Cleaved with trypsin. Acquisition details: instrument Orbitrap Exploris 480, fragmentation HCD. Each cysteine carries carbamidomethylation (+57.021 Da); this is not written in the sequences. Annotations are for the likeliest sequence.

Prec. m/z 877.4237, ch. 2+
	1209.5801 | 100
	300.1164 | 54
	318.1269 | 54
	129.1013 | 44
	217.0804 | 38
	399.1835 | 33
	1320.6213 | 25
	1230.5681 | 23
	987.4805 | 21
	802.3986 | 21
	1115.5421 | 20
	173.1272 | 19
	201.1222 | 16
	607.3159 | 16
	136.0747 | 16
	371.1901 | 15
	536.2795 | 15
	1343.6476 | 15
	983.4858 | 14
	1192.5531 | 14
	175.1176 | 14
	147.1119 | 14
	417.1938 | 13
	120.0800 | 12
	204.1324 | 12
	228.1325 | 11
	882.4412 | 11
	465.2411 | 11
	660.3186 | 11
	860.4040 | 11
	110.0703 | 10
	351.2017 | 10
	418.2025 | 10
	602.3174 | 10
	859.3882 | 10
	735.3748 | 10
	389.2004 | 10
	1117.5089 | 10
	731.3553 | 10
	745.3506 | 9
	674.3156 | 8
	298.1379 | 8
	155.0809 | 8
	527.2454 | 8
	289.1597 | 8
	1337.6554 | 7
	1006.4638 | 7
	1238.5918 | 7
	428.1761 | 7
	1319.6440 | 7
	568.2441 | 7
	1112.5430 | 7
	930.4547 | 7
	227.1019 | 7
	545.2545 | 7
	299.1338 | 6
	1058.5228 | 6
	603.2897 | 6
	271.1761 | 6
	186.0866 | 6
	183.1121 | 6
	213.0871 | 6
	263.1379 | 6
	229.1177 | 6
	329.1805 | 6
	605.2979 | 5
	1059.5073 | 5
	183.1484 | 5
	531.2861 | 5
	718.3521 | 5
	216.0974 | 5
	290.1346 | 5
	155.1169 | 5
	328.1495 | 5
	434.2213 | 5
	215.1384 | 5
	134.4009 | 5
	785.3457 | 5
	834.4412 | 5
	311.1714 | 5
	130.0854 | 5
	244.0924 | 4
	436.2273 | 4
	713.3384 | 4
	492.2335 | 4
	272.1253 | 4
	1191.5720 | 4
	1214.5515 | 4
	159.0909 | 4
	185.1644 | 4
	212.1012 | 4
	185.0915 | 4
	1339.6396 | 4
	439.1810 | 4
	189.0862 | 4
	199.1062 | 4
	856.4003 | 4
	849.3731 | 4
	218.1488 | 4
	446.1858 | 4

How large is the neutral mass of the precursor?
A neutral mass of 1752.833 Da follows from (m/z − 1.00728) × 2.

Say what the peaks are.
y1 = 147.1119 | y2 = 204.1324 | y3 = 351.2017 | y4 = 465.2411 | y5 = 536.2795 | y6 = 607.3159 | y7 = 735.3748 | y8 = 882.4412 | y9 = 983.4858 | y10 = 1112.5430 | y11 = 1209.5801 | y11^2 = 605.2979 | y12 = 1337.6554 | b2 = 217.0804 | b3 = 318.1269 | b4 = 417.1938 | b5 = 545.2545 | y1-18 = 129.1013 | y1-17 = 130.0854 | y7-17 = 718.3521 | y11-18 = 1191.5720 | y11-17 = 1192.5531 | y12-18 = 1319.6440 | y12-17 = 1320.6213 | y12-18^2 = 660.3186 | b3-18 = 300.1164 | b4-18 = 399.1835 | b5-18 = 527.2454 | a2 = 189.0862 | a3 = 290.1346 | a4 = 389.2004 | internal-TV-28 = 173.1272 | internal-TV-18 = 183.1121 | internal-AN = 186.0866 | internal-PE-28 = 199.1062 | internal-TV = 201.1222 | internal-PE = 227.1019 | internal-VQ = 228.1325 | internal-TVQ-18 = 311.1714 | internal-PET = 328.1495 | internal-TVQ = 329.1805 | internal-FQAA = 418.2025 | immonium F = 120.0800

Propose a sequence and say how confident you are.
TN[Deamidated]TVQPETFQAANFGK (0.98)